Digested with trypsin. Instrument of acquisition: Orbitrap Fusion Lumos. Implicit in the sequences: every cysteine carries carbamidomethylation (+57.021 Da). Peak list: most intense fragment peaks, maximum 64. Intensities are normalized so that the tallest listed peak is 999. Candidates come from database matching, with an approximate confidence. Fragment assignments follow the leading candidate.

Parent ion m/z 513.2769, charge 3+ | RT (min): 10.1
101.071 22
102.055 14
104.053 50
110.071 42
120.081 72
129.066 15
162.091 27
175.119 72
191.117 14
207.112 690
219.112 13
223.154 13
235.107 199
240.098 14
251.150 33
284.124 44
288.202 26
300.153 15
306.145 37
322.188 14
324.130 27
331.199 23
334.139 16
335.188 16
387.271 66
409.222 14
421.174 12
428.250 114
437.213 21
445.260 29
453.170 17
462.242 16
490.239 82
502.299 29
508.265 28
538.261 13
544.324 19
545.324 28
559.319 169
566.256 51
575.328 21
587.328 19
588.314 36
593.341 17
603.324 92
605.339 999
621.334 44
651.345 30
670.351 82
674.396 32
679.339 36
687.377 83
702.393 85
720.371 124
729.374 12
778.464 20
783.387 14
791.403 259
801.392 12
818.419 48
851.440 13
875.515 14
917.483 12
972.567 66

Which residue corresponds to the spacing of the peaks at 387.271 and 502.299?
The gap equals 115.028 and corresponds to aspartate (D), which has a residue mass of 115.027.

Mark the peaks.
101.071 imm. Q; 102.055 a1; 104.053 imm. M; 110.071 imm. H; 175.119 y1; 240.098 b2-H2O; 288.202 y2; 335.188 y6-H2O^2+; 387.271 y3; 490.239 b4-H2O; 502.299 y4; 559.319 y5; 593.341 a5; 603.324 b5-H2O; 621.334 b5; 670.351 y6-NH3; 687.377 y6; 702.393 b6-H2O; 801.392 y7-NH3; 818.419 y7; 851.440 b7; 917.483 y8

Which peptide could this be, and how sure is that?
EQLHLVMQGDVIR
Probability: 99%
Probable second peptide in the scan: SFADPSVFR (2+, m/z 513.26): 235.107 b2; 306.145 b3; 322.188 y2; 421.174 b4; 605.339 y5; 720.371 y6; 791.403 y7